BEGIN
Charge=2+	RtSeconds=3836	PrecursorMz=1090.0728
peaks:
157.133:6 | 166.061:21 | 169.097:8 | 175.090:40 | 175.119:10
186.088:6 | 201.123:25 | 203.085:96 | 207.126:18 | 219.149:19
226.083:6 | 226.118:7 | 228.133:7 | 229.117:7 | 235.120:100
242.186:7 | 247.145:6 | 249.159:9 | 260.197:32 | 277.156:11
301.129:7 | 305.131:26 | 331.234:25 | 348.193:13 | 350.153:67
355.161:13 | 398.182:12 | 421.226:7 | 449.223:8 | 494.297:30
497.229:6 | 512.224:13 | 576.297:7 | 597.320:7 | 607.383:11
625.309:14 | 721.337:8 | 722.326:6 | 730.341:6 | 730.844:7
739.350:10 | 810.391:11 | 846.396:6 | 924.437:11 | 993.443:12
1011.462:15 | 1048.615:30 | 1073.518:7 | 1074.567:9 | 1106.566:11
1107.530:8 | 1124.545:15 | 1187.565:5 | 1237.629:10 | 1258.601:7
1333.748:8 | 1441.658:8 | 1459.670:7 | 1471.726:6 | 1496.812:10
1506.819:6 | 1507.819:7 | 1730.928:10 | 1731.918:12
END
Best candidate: AMFVPHYNLNANSIIYALK
Assignment confidence: uncertain, 50%
Lower-ranked matches: AMFVPHYNLNANSILYALK, uncertain, 50%
Precursor neutral mass: 2178.131 Da
Annotation, assuming the first: a2 (175.090); internal-NA (186.088); internal-SI (201.123); b2 (203.085); internal-FV-CO (219.149); internal-NL (228.133); internal-PH (235.120); y2-H2O (242.186); internal-FV (247.145); internal-IY-CO (249.159); y2 (260.197); internal-IY (277.156); internal-HY (301.129); y3 (331.234); internal-IYA (348.193); b3 (350.153); internal-PHY (398.182); a4 (421.226); b4 (449.223); y4 (494.297); internal-PHYN (512.224); y5 (607.383); internal-PHYNL (625.309); b13-H2O²⁺ (721.337); b13²⁺ (730.341); b13²⁺ iso1 (730.844); internal-PHYNLN (739.350); b7 (846.396); b9 (1073.518); b10 (1187.565); b11 (1258.601); y12 (1333.748); b13-H2O (1441.658); b13 (1459.670); y13 (1496.812); y15 (1730.928); y15 iso1 (1731.918)

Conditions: Enzymatic digestion was performed using trypsin. Fragmentation was carried out by HCD.